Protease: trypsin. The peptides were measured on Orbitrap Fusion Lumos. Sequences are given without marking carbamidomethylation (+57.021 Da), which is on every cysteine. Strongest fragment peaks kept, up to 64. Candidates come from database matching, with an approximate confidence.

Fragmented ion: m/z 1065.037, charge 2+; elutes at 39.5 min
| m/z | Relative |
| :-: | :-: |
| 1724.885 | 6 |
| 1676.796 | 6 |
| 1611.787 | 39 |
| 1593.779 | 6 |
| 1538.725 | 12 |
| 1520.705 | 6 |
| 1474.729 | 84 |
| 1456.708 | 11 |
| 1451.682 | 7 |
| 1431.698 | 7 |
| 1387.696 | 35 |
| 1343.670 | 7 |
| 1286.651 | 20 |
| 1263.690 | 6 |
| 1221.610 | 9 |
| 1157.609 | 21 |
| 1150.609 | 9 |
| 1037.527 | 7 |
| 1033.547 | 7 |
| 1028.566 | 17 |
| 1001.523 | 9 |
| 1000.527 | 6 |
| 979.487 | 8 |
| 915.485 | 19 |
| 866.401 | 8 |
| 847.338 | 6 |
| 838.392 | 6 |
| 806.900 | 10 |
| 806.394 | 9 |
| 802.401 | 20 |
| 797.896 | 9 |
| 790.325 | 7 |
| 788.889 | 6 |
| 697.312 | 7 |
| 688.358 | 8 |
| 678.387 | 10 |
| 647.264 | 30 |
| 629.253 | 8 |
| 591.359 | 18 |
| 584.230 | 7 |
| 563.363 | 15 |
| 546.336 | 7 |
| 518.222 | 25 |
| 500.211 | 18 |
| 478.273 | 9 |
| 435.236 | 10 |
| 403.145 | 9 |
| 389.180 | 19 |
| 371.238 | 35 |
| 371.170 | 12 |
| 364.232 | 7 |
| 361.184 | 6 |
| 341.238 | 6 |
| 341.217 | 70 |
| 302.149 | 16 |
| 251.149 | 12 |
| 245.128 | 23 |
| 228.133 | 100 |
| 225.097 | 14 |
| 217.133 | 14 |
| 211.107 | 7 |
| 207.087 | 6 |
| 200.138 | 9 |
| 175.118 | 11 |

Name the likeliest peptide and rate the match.
* INLLHSTEELLNTTDLM[+15.9949]R [99%]

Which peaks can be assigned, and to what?
y1 = 175.118, y3 = 435.236, y7 = 866.401, y8 = 979.487, y10 = 1221.610, y13 = 1538.725, y14^2 = 838.392, b2 = 228.133, b3 = 341.217, b5 = 591.359, b6 = 678.387, b9 = 1037.527, b10 = 1150.609, b11 = 1263.690, y3-64 = 371.238, y6-64 = 688.358, y7-64 = 802.401, y8-64 = 915.485, y9-64 = 1028.566, y10-64 = 1157.609, y11-64 = 1286.651, y12-64 = 1387.696, y13-64 = 1474.729, y14-64 = 1611.787, y14-64^2 = 806.394, y15-64 = 1724.885, b2-17 = 211.107, a2 = 200.138, a5 = 563.363, LLH internal = 364.232, NLLH internal = 478.273, y14-64^2 isotope = 806.900

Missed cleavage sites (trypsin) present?
Count: 0.

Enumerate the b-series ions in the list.
b2, b3, b5, b6, b9, b10 and b11.